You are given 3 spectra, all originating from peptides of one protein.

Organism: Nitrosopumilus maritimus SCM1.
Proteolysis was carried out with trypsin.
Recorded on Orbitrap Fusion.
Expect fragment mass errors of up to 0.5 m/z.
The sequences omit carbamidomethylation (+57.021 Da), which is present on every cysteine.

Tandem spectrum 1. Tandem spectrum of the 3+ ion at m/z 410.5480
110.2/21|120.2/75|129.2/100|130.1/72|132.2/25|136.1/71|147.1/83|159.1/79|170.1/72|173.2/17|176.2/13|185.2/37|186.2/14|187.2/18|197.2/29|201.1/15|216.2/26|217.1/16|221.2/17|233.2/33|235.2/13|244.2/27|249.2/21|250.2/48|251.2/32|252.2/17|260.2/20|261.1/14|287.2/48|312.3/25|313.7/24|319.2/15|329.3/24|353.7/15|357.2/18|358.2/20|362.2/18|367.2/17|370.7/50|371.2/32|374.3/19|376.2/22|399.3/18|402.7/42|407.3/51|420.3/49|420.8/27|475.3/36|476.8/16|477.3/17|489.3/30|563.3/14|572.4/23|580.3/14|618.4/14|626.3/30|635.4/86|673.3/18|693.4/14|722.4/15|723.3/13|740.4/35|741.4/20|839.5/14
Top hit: NYLVNHDNIK (secure, 99%)
Fragment ions:
129.2  y1-H2O
147.1  y1
136.1  Y immonium
370.7  y6(2+)
420.3  y7(2+)
250.2  a2
740.4  y6
626.3  y5
489.3  y4
313.7  y5(2+)
110.2  H immonium
260.2  y2
374.3  y3
357.2  y3-NH3
476.8  y8(2+) or b8-H2O(2+)
839.5  y7

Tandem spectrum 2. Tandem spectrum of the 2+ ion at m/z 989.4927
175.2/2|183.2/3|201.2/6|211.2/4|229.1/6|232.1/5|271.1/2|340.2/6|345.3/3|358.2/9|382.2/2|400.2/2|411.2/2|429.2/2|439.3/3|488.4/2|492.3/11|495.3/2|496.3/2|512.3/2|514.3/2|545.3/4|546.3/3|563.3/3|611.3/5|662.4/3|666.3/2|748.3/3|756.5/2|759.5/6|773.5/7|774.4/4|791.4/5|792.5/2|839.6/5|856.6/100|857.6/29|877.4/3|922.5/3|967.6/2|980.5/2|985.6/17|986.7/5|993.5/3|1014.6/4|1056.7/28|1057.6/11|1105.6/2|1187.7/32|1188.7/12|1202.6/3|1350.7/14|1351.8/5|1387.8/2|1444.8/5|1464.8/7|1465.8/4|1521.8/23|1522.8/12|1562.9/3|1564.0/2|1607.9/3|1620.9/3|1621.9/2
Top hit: EVEVGNYMAEPPGIFIGR (secure, 99%)
Fragment ions:
856.6  y8
1187.7  y11
857.6  y8 13C
1056.7  y10
1521.8  y14
985.6  y9
1350.7  y12
1522.8  y14 13C
1188.7  y11 13C
1057.6  y10 13C
492.3  y4
358.2  b3
1464.8  y13
773.5  b7-H2O
340.2  b3-H2O
201.2  a2
759.5  y7
229.1  b2
791.4  b7
839.6  y8-NH3
1351.8  y12 13C
232.1  y2
986.7  y9 13C
611.3  b6-NH3
211.2  b2-H2O
1465.8  y13 13C
345.3  y3
662.4  y6
1620.9  y15
1202.6  b11-NH3
439.3  b4-H2O
993.5  b9
922.5  b8
1621.9  y15 13C
514.3  b5
1105.6  b10-NH3
429.2  a4
175.2  y1
967.6  y9-H2O
980.5  parent-H2O(2+)
792.5  b7 13C

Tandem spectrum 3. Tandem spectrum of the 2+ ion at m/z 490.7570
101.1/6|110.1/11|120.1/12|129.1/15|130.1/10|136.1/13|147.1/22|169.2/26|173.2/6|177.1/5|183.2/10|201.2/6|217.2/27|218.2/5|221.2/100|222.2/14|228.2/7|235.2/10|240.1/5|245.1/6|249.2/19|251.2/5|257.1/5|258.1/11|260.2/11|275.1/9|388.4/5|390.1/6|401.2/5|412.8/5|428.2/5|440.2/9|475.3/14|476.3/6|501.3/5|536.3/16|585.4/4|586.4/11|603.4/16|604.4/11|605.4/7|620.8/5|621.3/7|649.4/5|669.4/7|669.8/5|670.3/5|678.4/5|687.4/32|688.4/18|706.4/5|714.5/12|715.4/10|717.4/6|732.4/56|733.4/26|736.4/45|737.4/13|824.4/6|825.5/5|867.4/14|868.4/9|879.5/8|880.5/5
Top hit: TFEQSLQK (secure, 99%)
Fragment ions:
221.2  a2
732.4  y6
733.4  y6 13C
147.1  y1
249.2  b2
603.4  y5
129.1  y1-H2O
475.3  y4
120.1  F immonium
586.4  y5-NH3
258.1  y2-NH3
440.2  y7(2+)
275.1  y2
879.5  y7
257.1  y2-H2O
880.5  y7 13C
706.4  b6
678.4  a6
388.4  y3
585.4  y5-H2O

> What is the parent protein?
DNA topoisomerase 1 (Nmar_1322, A9A2H9).

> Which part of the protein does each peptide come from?
EVEVGNYMAEPPGIFIGR (133-150), NYLVNHDNIK (376-385), TFEQSLQK (416-423).

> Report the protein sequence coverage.
Coverage by residue: 36 of 551 (7%).